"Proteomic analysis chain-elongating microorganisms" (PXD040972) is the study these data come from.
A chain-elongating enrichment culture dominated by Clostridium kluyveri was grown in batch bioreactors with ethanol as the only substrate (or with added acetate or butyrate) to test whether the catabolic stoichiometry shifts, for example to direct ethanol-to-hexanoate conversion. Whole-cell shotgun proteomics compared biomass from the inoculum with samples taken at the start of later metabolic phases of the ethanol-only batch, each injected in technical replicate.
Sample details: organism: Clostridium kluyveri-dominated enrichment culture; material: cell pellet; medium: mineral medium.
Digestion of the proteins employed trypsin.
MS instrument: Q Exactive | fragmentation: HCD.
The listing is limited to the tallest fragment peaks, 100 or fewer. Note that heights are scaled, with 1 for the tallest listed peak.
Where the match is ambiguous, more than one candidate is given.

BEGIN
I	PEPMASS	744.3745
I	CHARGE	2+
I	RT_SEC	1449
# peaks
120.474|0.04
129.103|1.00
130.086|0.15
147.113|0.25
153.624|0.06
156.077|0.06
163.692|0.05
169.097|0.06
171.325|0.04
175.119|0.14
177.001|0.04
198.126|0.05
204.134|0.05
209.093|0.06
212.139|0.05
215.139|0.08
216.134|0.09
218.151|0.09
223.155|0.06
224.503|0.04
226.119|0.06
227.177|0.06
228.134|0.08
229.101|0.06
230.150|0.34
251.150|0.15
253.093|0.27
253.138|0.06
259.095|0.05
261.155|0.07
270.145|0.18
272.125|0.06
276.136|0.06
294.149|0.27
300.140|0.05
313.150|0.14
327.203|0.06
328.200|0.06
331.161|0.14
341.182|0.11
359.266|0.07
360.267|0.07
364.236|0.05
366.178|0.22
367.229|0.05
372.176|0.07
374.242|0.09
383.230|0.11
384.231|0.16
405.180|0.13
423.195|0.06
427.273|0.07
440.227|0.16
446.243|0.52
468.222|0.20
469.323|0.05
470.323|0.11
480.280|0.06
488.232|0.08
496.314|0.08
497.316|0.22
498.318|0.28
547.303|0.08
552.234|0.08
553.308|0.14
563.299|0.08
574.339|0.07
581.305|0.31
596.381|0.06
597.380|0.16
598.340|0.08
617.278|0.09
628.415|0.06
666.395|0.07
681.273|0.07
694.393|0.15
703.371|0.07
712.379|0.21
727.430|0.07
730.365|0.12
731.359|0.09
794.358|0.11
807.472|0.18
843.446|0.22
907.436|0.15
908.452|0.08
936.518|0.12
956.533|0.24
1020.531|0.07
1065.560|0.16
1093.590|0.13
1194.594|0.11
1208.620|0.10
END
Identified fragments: 147.113 is y1, 294.149 is y2, 423.195 is y3, 552.234 is y4, 681.273 is y5, 794.358 is y6, 907.436 is y7, 1020.531 is y8, 216.134 is b2, 331.161 is b3, 468.222 is b4, 581.305 is b5, 694.393 is b6, 807.472 is b7, 936.518 is b8, 1065.560 is b9, 1194.594 is b10, 129.103 is y1-H2O, 130.086 is y1-NH3, 230.150 is y2-CH4SO, 276.136 is y2-H2O, 405.180 is y3-H2O, 488.232 is y4-CH4SO, 617.278 is y5-CH4SO, 730.365 is y6-CH4SO, 843.446 is y7-CH4SO, 956.533 is y8-CH4SO, 1093.590 is y9-CH4SO, 1208.620 is y10-CH4SO, 198.126 is b2-H2O, 313.150 is b3-H2O, 563.299 is b5-H2O, 440.227 is a4, 553.308 is a5, 666.395 is a6, 712.379 is prec-CH4SO(2+), 364.236 is internal-HLL, 366.178 is internal-DHL, 372.176 is internal-LEE
Leading candidate: SKDHLLLEEEM[Oxidation]K (0.99)
Chemical formula: C63H106N16O23S
Precursor error: +0.5 ppm
Matched intensity: 56%
Backbone bonds with an ion: 10 of 11
Measured neutral mass: 1486.734 Da